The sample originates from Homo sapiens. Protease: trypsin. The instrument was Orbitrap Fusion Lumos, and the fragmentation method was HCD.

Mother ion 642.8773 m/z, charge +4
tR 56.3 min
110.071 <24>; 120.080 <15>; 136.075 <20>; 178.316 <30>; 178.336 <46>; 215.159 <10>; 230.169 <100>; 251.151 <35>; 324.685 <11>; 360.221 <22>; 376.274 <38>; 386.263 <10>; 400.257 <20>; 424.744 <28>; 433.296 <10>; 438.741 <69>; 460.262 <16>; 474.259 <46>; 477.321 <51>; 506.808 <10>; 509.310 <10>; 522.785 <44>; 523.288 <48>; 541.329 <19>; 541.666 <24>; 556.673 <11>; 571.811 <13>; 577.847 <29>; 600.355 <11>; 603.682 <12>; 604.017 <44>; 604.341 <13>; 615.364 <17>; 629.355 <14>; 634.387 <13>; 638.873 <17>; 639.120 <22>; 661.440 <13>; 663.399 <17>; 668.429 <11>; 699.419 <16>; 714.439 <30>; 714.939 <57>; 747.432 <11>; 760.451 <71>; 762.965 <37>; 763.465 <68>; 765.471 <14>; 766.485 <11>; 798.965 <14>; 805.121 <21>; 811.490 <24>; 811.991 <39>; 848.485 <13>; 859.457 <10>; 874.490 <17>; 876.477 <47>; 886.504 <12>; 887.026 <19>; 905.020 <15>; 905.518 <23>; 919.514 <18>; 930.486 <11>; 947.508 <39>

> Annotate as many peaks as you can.
120.08 -> immonium F | 230.17 -> cleaved tag | 251.15 -> b2(2+) | 324.69 -> b3(2+) | 376.27 -> y1 | 438.74 -> b5(2+) | 474.26 -> b6(2+) | 477.32 -> y2 | 522.79 -> b7(2+) | 523.29 -> b7(2+) isotope | 541.33 -> y10(3+) | 541.67 -> y10(3+) isotope | 603.68 -> b12(3+) | 663.40 -> y3 | 668.43 -> PK(tmt)VN internal | 714.44 -> y8(2+) | 747.43 -> b4 | 760.45 -> y4 | 762.97 -> y9(2+) | 811.49 -> y10(2+) | 811.99 -> y10(2+) isotope | 874.49 -> y5 | 876.48 -> b5 | 905.02 -> b12(2+) | 905.52 -> b12(2+) isotope | 919.51 -> a6 | 930.49 -> b6-NH3 | 947.51 -> b6

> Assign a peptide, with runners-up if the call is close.
1. (tmt)-RDFVEAPPPK(tmt)VNPWTK(tmt) 99%

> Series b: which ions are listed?
b2, b3, b4, b5, b6, b7 and b12.

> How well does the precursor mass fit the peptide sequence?
The calculated m/z comes out at 642.8781, for an error of -1.2 ppm.